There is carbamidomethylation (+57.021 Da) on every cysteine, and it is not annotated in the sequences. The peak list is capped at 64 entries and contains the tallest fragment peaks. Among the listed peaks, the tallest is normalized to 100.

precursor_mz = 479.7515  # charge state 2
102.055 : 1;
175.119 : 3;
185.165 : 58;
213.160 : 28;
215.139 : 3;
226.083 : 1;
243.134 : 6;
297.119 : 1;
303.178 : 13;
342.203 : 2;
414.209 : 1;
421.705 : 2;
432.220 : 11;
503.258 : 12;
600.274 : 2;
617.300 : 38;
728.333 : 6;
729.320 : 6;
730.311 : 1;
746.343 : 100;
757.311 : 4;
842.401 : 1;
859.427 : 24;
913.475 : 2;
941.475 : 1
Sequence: VLENAEGAR
Match confidence: very strong, 99%
Modified residues: none; Matched intensity: 97%; Backbone bonds with an ion: 7 of 8; Protein match: Stress-70 protein, mitochondrial (HSPA9, P38646); Species: Homo sapiens; Measured neutral mass: 957.488 Da
Fragment matches: 102.055 immonium E | 175.119 y1+ | 185.165 a2+ | 213.160 b2+ | 215.139 int LE-CO | 243.134 int LE | 303.178 y3+ | 342.203 b3+ | 414.209 y4-H2O+ | 421.705 y8-NH3++ | 432.220 y4+ | 503.258 y5+ | 600.274 y6-NH3+ | 617.300 y6+ | 728.333 y7-H2O+ | 729.320 y7-NH3+ | 746.343 y7+ | 842.401 y8-NH3+ | 859.427 y8+

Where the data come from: The sample was prepared from Homo sapiens. Conditions of this sample: strain: HCT116; material: cells; treatment: DSP crosslinking; extract: immunoprecipitation, on-bead tryptic digest. The sample was digested using trypsin. The data come from Q Exactive Plus. Peaks come from MaxQuant's processed lists, in which most multiply charged fragments are given as 1+.